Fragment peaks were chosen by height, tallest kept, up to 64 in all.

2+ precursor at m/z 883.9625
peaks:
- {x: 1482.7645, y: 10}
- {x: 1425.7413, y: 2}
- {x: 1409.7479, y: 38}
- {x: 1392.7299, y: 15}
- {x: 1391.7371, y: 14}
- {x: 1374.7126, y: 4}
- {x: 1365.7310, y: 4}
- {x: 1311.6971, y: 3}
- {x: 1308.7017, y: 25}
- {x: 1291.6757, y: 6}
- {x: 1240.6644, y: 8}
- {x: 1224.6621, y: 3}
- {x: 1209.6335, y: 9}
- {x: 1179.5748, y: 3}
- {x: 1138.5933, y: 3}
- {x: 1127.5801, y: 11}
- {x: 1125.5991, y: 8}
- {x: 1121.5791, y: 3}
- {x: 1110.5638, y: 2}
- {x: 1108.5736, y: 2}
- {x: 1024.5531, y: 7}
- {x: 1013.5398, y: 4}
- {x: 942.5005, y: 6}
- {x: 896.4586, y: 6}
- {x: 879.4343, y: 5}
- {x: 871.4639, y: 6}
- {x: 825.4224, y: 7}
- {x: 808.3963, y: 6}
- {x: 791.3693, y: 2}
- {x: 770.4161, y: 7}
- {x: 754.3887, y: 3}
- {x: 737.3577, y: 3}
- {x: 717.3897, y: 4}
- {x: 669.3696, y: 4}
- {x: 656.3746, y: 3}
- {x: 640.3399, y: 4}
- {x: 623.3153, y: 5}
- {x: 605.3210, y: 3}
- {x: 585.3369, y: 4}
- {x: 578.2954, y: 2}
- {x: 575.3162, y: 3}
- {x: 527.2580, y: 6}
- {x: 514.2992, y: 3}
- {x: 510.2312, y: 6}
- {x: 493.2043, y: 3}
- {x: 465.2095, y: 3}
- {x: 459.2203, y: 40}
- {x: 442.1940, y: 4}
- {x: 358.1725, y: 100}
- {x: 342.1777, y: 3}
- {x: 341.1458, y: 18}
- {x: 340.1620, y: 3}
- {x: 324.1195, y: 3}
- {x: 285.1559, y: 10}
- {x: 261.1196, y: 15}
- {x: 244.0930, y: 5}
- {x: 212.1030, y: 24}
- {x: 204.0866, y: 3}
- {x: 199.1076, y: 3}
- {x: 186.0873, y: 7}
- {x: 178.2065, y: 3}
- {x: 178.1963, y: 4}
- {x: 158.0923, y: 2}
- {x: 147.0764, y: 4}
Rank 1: NAVGNALNAAKNAVTPNQ (prob. 99%)
Molecular formula: C73H123N25O26 | Precursor mass error: +1.9 ppm | Share of listed intensity explained: 86% | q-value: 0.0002 | Source protein: Uncharacterized protein (LOC112290713, A9S6V7) | Position in protein: 122-139 | Taxon: Physcomitrium patens | Neutral mass: 1765.910 Da
Peaks accounted for: 147.0764 = y1+, 261.1196 = y2+, 358.1725 = y3+, 459.2203 = y4+, 871.4639 = y8+, 942.5005 = y9+, 1013.5398 = y10+, 1127.5801 = y11+, 1240.6644 = y12+, 1311.6971 = y13+, 1425.7413 = y14+, 1482.7645 = y15+, 186.0873 = b2+, 285.1559 = b3+, 342.1777 = b4+, 527.2580 = b6+, 640.3399 = b7+, 754.3887 = b8+, 825.4224 = b9+, 896.4586 = b10+, 1024.5531 = b11+, 1138.5933 = b12+, 1209.6335 = b13+, 605.3210 = b13++, 1308.7017 = b14+, 1409.7479 = b15+, 244.0930 = y2-NH3+, 340.1620 = y3-H2O+, 341.1458 = y3-NH3+, 442.1940 = y4-NH3+, 1110.5638 = y11-NH3+, 510.2312 = b6-NH3+, 623.3153 = b7-NH3+, 737.3577 = b8-NH3+, 808.3963 = b9-NH3+, 879.4343 = b10-NH3+, 1121.5791 = b12-NH3+, 1291.6757 = b14-NH3+, 1391.7371 = b15-H2O+, 1392.7299 = b15-NH3+, 158.0923 = a2+, 199.1076 = internal TP, 212.1030 = internal PN

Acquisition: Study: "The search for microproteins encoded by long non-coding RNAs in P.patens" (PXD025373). The sample analysed here came from Physcomitrium patens. Experimental condition: material: gametophore; extract: endogenous peptides. Digestion protocol: none (no protease). Mass spectrometer Q Exactive HF, fragmentation HCD.